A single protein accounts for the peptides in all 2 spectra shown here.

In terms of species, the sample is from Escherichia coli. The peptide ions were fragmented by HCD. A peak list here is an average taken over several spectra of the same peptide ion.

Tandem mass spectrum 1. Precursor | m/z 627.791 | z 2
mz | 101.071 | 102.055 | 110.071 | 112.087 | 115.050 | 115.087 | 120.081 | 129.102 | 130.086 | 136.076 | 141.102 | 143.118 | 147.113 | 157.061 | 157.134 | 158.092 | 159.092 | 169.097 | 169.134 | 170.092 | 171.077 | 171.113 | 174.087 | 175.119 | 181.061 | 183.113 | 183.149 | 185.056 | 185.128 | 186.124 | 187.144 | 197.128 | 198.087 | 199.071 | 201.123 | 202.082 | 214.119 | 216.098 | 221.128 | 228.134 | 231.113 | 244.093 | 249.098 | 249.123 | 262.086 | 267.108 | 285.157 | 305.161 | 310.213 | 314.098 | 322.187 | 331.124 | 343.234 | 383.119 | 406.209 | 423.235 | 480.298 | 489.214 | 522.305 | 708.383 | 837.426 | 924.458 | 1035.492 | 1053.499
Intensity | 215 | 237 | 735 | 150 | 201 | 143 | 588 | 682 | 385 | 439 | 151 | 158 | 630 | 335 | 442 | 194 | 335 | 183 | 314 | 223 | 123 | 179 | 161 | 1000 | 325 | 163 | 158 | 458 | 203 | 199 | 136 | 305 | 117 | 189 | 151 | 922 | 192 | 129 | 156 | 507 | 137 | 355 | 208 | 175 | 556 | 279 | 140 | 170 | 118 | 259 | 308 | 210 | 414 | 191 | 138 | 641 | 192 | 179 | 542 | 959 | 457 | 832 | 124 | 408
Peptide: SNESEWVTFR
Assignment confidence: 99%
Next best: -
Ions assigned:
| m/z | ion |
|---|---|
| 102.055 | imm(E) |
| 112.087 | imm(R-17) |
| 120.081 | imm(F) |
| 158.092 | y(1)-17 |
| 159.092 | imm(W) |
| 174.087 | a(2) |
| 175.119 | y(1) |
| 183.113 | VT-18 internal |
| 185.056 | b(2)-17 |
| 201.123 | VT internal |
| 202.082 | b(2) |
| 216.098 | NE-28 internal |
| 221.128 | TF-28 internal |
| 231.113 | TF-18 internal |
| 244.093 | NE internal |
| 249.123 | TF internal |
| 305.161 | y(2)-17 |
| 314.098 | b(3)-17 |
| 322.187 | y(2) |
| 331.124 | b(3) |
| 406.209 | y(3)-17 |
| 423.235 | y(3) |
| 522.305 | y(4) |
| 708.383 | y(5) |
| 837.426 | y(6) |
| 924.458 | y(7) |
| 1035.492 | y(8)-18 |
| 1053.499 | y(8) |

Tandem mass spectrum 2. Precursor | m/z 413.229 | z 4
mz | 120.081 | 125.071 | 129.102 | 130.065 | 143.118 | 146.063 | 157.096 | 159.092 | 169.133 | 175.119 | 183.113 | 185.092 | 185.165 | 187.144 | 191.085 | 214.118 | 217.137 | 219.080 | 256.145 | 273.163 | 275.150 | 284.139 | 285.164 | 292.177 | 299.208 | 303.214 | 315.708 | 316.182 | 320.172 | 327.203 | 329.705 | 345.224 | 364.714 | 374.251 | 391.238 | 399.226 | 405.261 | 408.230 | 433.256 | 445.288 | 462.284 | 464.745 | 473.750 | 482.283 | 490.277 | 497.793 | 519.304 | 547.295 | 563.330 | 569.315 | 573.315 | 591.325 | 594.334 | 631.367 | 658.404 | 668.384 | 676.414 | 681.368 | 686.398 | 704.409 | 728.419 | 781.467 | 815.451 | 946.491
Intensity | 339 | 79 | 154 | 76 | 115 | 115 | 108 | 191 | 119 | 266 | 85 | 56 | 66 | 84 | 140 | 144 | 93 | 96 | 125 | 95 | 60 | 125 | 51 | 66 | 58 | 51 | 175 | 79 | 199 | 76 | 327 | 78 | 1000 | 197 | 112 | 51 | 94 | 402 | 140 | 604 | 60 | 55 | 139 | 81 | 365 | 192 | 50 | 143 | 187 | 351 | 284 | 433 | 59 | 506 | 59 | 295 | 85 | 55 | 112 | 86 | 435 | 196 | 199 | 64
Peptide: RYLGTIMSPWAAKR
Assignment confidence: 99%
Next best: -
Ions assigned:
| m/z | ion |
|---|---|
| 157.096 | SP-28 internal |
| 159.092 | imm(W) |
| 175.119 | y(1) |
| 185.092 | SP internal |
| 191.085 | MS-28 internal |
| 219.080 | MS internal |
| 256.145 | PW-28 internal |
| 284.139 | PW internal |
| 292.177 | a(2) |
| 303.214 | y(2) |
| 320.172 | b(2) |
| 364.714 | y(6)^2+ |
| 374.251 | y(3) |
| 399.226 | y(7)-18^2+ |
| 405.261 | a(3) |
| 408.230 | y(7)^2+ |
| 433.256 | b(3) |
| 445.288 | y(4) |
| 462.284 | a(4) |
| 464.745 | y(8)-18^2+ |
| 473.750 | y(8)^2+ |
| 490.277 | b(4) |
| 563.330 | a(5) |
| 573.315 | b(5)-18 |
| 591.325 | b(5) |
| 631.367 | y(5) |
| 676.414 | a(6) |
| 686.398 | b(6)-18 |
| 704.409 | b(6) |
| 728.419 | y(6) |
| 815.451 | y(7) |
| 946.491 | y(8) |

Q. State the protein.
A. Serine/threonine kinase YeaG (yeaG, P0ACY3).

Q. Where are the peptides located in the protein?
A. RYLGTIMSPWAAKR (170-183), SNESEWVTFR (303-312).

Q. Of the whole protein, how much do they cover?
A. covered=24; length=644 residues; coverage=4%